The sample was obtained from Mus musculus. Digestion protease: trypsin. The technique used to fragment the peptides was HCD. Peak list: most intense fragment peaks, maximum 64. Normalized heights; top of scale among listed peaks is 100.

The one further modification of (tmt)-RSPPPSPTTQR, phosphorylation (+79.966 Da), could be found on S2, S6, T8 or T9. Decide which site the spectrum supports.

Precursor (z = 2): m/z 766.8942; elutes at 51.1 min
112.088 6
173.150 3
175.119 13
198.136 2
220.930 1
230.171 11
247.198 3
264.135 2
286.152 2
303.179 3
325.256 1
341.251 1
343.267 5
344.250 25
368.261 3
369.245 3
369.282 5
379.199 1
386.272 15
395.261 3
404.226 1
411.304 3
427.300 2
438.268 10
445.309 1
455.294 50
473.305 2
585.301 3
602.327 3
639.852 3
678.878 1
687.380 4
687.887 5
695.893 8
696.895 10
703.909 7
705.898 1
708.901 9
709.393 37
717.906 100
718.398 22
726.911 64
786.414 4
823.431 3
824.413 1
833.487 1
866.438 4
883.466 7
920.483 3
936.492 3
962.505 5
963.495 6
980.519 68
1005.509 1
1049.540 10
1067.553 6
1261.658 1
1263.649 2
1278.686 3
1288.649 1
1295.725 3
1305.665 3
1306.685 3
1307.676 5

The ions y7 at 786.414, y8 at 883.466 and y9 at 980.519 fit S2 and not S6. S2, not T8, is consistent with y7 at 786.414, y8 at 883.466 and y9 at 980.519. Agreement with y7 at 786.414, y8 at 883.466 and y9 at 980.519 is found for S2 but not for T9. The site turns out to be S2: (tmt)-RS(ph)PPPSPTTQR.

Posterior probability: 99%
Annotated peaks:
mz,ion
717.906,precursor-H3PO4++
980.519,y9
455.294,b2-H3PO4
386.272,b1
175.119,y1
230.171,tag ion
1049.540,y10-H3PO4
883.466,y8
112.088,imm(R-NH3)
963.495,y9-NH3
962.505,y9-H2O
866.438,y8-NH3
786.414,y7
585.301,y5-NH3
602.327,y5
303.179,y2
286.152,y2-NH3
833.487,b6-H3PO4
379.199,int PPPS
404.226,y3